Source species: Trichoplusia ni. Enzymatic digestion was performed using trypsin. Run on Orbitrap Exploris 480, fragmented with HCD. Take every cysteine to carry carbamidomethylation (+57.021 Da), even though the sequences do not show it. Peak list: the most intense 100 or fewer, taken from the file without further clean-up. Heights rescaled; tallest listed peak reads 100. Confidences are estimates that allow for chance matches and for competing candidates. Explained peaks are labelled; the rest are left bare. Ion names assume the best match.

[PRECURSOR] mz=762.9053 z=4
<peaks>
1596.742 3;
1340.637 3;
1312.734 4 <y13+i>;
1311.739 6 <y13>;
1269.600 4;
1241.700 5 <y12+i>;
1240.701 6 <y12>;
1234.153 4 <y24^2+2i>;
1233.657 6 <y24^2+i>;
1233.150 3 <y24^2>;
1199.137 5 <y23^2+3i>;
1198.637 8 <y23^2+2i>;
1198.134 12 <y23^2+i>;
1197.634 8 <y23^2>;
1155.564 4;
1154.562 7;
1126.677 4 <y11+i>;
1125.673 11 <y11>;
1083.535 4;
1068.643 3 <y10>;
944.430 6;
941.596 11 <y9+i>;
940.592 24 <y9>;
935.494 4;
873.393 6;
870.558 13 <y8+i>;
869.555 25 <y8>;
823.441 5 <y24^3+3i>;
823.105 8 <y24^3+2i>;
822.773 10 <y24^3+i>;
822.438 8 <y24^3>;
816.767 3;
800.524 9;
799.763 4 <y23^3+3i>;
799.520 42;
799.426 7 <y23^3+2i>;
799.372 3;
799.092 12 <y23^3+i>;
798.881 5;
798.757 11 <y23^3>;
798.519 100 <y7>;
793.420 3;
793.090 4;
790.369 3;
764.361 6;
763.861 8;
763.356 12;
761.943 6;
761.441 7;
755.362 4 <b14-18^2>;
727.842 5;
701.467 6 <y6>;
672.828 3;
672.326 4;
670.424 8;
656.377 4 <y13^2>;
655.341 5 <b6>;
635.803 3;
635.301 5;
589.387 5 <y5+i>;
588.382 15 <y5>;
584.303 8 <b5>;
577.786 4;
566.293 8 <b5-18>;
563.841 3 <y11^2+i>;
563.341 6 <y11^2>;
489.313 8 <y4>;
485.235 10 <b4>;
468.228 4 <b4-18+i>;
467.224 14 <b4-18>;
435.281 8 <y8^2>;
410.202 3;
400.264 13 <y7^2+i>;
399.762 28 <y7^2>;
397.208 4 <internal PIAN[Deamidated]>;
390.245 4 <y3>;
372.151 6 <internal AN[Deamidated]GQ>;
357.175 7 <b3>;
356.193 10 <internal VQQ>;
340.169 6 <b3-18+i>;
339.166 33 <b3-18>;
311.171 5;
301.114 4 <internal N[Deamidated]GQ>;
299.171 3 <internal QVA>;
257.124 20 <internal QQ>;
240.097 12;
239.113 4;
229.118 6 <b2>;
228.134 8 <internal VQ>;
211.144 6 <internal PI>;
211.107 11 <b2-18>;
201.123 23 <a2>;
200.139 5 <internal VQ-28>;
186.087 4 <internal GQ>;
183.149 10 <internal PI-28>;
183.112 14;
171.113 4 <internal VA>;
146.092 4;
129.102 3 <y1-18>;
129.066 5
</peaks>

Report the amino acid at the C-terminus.
Lysine (K).

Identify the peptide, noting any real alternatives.
EVQQVAPTNTSKDEPIAN[Deamidated]GQAAPIVVSRK, firm, 99%